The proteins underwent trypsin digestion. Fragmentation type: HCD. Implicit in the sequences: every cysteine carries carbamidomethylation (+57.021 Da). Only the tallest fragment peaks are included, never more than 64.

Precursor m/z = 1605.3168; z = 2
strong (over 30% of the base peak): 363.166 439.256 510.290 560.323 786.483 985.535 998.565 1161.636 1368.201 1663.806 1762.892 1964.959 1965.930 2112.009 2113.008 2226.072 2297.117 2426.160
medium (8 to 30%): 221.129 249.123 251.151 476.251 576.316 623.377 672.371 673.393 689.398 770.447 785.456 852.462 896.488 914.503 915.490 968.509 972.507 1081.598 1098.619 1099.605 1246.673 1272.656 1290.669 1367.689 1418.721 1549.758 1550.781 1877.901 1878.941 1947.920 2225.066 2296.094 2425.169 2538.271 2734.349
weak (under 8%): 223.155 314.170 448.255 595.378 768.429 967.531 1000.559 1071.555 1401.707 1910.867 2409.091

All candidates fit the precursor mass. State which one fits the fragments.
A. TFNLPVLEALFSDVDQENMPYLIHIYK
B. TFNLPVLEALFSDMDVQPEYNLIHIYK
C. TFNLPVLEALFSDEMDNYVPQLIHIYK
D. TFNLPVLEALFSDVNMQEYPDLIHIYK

D

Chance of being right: 0.99
Annotated peaks:
ion	m/z
y4	560.323
y5	673.393
y6	786.483
y8	998.565
y9	1161.636
y10	1290.669
y11	1418.721
y12	1549.758
y13	1663.806
y14	1762.892
y15	1877.901
y16	1964.959
y17	2112.009
y18	2225.066
y19	2296.094
y20	2425.169
y21	2538.271
y23	2734.349
y23 2+	1367.689
b2	249.123
b3	363.166
b4	476.251
b6	672.371
b7	785.456
b8	914.503
b9	985.535
b10	1098.619
y10-H2O	1272.656
y11-NH3	1401.707
y16-NH3	1947.920
b7-NH3	768.429
b8-H2O	896.488
b9-H2O	967.531
b9-NH3	968.509
b10-NH3	1081.598
a2	221.129
a4	448.255
int(IH-CO)	223.155
int(IH)	251.151
int(LEA)	314.170
int(PVLE)	439.256
int(PVLEA)	510.290
int(PDLIH)	576.316
int(PVLEAL)	623.377
int(PDLIHI)	689.398
y17 M+1	2113.008
y18 M+1	2226.072
y20 M+1	2426.160